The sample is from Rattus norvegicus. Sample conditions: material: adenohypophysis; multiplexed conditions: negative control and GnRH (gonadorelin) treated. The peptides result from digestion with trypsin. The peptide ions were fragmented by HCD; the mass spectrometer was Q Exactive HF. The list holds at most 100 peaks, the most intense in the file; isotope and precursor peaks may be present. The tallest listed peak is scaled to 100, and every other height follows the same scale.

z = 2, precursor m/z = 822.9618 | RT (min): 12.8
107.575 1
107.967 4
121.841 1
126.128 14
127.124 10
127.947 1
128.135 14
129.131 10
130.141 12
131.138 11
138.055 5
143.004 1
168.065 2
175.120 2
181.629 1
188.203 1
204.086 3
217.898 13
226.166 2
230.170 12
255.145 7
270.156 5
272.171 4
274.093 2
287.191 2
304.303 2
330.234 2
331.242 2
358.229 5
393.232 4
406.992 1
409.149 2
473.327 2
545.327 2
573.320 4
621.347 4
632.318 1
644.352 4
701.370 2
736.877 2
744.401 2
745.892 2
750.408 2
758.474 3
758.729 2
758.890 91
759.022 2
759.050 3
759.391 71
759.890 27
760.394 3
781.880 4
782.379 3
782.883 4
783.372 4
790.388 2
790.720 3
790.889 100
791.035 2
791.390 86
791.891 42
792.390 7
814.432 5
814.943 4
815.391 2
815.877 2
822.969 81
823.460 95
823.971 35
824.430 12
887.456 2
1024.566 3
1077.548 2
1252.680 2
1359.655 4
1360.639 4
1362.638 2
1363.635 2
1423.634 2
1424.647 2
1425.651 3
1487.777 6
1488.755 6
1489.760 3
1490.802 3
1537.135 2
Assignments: y2 (473.327), y4 (758.474), y6 (1024.566), y8 (1252.680), b1 (393.232), b3 (621.347), b5 (887.456), precursor-NH3++ (814.432), whole tag (230.170), tag reporter (126.128), tag reporter (127.124), tag reporter (128.135), tag reporter (129.131), tag reporter (130.141), tag reporter (131.138)
Proposed peptide: [+229.1629]-YVEHEERPK[+229.1629]
Reliability: probable
Could also be: none
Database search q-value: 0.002